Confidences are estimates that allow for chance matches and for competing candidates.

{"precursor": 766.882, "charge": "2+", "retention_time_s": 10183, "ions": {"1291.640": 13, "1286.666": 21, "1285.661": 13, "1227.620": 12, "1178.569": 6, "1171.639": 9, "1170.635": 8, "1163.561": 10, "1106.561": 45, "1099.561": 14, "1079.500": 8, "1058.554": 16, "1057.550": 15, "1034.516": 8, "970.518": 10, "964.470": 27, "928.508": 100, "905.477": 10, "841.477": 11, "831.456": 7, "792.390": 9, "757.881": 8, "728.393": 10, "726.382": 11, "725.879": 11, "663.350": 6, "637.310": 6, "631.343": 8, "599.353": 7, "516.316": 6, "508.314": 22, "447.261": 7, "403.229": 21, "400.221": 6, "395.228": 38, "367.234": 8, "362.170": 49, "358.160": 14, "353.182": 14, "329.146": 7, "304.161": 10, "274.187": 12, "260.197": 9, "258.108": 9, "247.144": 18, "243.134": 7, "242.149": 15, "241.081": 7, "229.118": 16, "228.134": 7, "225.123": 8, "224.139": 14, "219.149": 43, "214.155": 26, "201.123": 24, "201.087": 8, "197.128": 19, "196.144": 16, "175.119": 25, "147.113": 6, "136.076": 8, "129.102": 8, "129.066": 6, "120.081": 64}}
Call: QLQEELEM(ox)LVER
ID confidence: 99%
Modifications: oxidation on M8
Molecular formula: C64H109N17O24S
Theoretical neutral mass: 1531.7552 Da
Cleavages seen: 10 of 11
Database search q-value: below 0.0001
Source protein: 26S proteasome non-ATPase regulatory subunit 2 (psmd2, Q6PHK7)
Residues: 41-52
Organism: Danio rerio
Peak assignments: y1 = 175.119, a2 = 214.155, b2-H2O = 224.139, b2-NH3 = 225.123, b2 = 242.149, y2 = 304.161, b3-NH3 = 353.182, y3 = 403.229, y4 = 516.316, y5-CH4SO = 599.353, y10-H2O^2+ = 637.310, y5 = 663.350, y6-CH4SO = 728.393, p-H2O^2+ = 757.881, y6 = 792.390, y7-CH4SO = 841.477, y7 = 905.477, y8-CH4SO = 970.518, y8 = 1034.516, y9-CH4SO = 1099.561, y9 = 1163.561, y10-CH4SO = 1227.620

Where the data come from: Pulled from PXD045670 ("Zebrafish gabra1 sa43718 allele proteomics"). The sample analysed here came from Danio rerio. Sample conditions: material: whole brain homogenate. Digest: trypsin. Which instrument? Q Exactive.